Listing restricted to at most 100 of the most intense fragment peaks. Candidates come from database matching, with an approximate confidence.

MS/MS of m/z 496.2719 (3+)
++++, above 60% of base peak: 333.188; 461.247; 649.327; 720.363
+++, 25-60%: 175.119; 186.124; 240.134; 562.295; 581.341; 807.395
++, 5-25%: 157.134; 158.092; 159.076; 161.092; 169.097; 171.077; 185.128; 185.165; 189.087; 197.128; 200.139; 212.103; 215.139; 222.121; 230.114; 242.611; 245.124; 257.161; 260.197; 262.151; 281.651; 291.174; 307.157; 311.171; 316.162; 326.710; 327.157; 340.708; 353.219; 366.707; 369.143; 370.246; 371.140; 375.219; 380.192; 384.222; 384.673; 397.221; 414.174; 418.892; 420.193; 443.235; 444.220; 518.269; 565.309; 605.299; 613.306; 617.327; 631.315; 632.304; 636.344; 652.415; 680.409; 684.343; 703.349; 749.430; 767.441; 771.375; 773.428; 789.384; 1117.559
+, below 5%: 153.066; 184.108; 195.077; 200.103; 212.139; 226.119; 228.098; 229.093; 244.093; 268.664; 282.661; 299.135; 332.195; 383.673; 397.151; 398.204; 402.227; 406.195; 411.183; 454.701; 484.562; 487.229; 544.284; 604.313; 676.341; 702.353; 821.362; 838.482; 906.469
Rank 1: IAK[Carbamidomethyl]PNVSASTQASR
Est. probability: 0.80
Other possibilities: [Carbamidomethyl]-IAKPNVSASTQASR, probability 0.05
Protein: Serine-protein kinase ATM (ATM, Q13315); Location: 77-90; Precursor neutral mass: 1485.794 Da
Peak assignments for the first candidate: 175.12 [y1], 262.15 [y2], 333.19 [y3], 461.25 [y4], 562.30 [y5], 281.65 [y5 2+], 649.33 [y6], 720.36 [y7], 807.40 [y8], 906.47 [y9], 1117.56 [y11], 185.13 [b2], 370.25 [b3], 581.34 [b5], 291.17 [b5 2+], 680.41 [b6], 340.71 [b6 2+], 767.44 [b7], 384.22 [b7 2+], 838.48 [b8], 158.09 [y1-NH3], 245.12 [y2-NH3], 316.16 [y3-NH3], 443.24 [y4-H2O], 444.22 [y4-NH3], 222.12 [y4-H2O 2+], 544.28 [y5-H2O], 631.32 [y6-H2O], 632.30 [y6-NH3], 702.35 [y7-H2O], 789.38 [y8-H2O], 353.22 [b3-NH3], 282.66 [b5-NH3 2+], 332.20 [b6-NH3 2+], 749.43 [b7-H2O], 375.22 [b7-H2O 2+], 157.13 [a2], 652.42 [a6], 159.08 [internal SA], 161.09 [internal ST-CO], 171.08 [internal ST-H2O], 184.11 [internal PN-CO], 189.09 [internal ST], 200.10 [internal QA], 212.10 [internal PN], 230.11 [internal TQ], 257.16 [internal AK[Carbamidomethyl]], 311.17 [internal PNV], 397.22 [internal K[Carbamidomethyl]PN], 398.20 [internal PNVS]

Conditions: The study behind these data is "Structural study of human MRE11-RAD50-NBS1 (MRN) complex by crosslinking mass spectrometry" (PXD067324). Organism: Homo sapiens. Sample details: material: purified recombinant MRN complex with ATM and DNA; strain: Expi293F (expression host); treatment: BS3 crosslinking with 80 bp dsDNA, ATP and ATM; extract: in-gel trypsin digest. Protein cleavage by trypsin. Instrument: Orbitrap Exploris 480. Multiply charged fragments may be listed at their singly charged m/z, since the data were charge-deconvoluted.